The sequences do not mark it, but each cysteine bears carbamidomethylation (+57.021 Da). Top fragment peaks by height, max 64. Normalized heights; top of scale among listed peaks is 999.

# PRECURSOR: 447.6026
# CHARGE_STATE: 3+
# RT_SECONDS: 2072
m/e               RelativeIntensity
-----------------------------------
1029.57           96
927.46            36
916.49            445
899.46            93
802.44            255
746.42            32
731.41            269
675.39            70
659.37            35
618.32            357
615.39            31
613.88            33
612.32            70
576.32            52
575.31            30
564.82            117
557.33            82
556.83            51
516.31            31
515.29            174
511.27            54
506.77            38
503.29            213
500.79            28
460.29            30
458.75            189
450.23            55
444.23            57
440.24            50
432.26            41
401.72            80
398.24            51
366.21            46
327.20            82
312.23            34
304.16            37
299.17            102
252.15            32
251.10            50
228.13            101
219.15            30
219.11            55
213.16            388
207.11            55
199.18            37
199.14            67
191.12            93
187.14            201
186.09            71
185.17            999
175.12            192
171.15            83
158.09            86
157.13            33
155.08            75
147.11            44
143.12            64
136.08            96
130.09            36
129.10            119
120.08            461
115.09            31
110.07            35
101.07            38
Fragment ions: 175.12 y1+; 304.16 y2+; 432.26 y3+; 503.29 y4+; 252.15 y4++; 618.32 y5+; 731.41 y6+; 366.21 y6++; 802.44 y7+; 401.72 y7++; 916.49 y8+; 458.75 y8++; 1029.57 y9+; 515.29 y9++; 564.82 y10++; 213.16 b2+; 312.23 b3+; 158.09 y1-NH3+; 899.46 y8-NH3+; 450.23 y8-NH3++; 506.77 y9-NH3++; 185.17 a2+; 171.15 internal VV-CO; 186.09 internal NA; 199.14 internal VV; 228.13 internal LN; 299.17 internal LNA; 327.20 internal VLN; 398.24 internal VLNA
Candidates:
* LVVLNALDAKER, 0.99
Molecular formula: C59H105N17O18; Theoretical neutral mass: 1339.7823 Da; Precursor error: +2.7 ppm; Bonds covered: 10 of 11; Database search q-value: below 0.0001; Observed mass: 1339.786 Da

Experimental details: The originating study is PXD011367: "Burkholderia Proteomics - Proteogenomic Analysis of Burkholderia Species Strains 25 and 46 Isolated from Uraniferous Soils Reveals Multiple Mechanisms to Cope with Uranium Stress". This one is from Burkholderia sp. H5.7(2011). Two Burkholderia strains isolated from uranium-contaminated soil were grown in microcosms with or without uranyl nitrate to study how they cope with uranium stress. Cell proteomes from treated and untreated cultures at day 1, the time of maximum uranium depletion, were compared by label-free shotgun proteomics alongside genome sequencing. The sample: strain: SRS-46; genome: SAMN08567954; material: cells; treatment: untreated (no uranium); dose: 0 µM uranium; time: 1 day; medium: 4 M medium with 0.04% yeast extract. The digesting enzyme was trypsin. The experiment used Q Exactive as its mass spectrometer.